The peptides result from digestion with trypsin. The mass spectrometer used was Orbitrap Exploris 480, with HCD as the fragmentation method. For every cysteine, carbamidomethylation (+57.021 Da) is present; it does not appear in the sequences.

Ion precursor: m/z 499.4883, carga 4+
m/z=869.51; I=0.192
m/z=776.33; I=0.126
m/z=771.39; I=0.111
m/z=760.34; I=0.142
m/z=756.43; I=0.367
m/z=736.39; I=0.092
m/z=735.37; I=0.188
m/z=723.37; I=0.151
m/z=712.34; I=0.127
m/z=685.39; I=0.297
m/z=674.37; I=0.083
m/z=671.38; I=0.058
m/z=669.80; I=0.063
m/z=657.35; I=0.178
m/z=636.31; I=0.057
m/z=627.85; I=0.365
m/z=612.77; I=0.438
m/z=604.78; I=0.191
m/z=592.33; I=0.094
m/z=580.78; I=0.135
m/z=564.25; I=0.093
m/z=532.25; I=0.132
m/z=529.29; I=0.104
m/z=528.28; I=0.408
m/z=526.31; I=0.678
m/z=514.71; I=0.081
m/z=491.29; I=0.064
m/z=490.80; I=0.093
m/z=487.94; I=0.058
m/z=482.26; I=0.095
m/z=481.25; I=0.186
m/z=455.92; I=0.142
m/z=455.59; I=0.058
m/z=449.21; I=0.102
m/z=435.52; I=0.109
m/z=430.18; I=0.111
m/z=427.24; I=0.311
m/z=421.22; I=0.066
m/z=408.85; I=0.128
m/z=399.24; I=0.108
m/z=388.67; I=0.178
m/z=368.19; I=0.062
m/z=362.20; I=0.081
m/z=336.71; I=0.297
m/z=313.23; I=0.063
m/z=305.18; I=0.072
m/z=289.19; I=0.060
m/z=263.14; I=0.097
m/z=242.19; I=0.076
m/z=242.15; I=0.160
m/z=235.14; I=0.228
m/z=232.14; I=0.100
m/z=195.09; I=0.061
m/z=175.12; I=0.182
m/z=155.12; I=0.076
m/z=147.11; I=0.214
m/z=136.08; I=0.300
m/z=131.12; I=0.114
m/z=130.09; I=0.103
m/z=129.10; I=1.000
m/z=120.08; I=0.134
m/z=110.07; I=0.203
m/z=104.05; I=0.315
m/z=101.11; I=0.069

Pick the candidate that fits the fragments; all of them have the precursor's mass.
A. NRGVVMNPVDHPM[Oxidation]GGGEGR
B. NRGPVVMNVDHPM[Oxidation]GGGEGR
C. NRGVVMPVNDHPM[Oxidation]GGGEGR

(A)
Matching b and y ions: 14 for A, 7 for B and 10 for C.

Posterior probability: 99%
Explained peaks: 526.31 b5; 612.77 y12^2; 104.05 imm. M; 427.24 b4; 110.07 imm. H; 175.12 y1; 388.67 y8^2; 657.35 b6; 580.78 y12-64^2; 532.25 y6; 408.85 y12^3; 712.34 y8-64; 776.33 y8; 771.39 b7; 399.24 a4; 449.21 int. PVDH; 232.14 y2; 564.25 y11^2; 514.71 y10^2; 669.80 y13^2
Probably co-isolated: KLAPLADAAK, 2+, precursor 499.31. Ions: 147.11 y1; 242.19 b2; 289.19 y3; 313.23 b3; 685.39 y7; 756.43 y8; 869.51 y9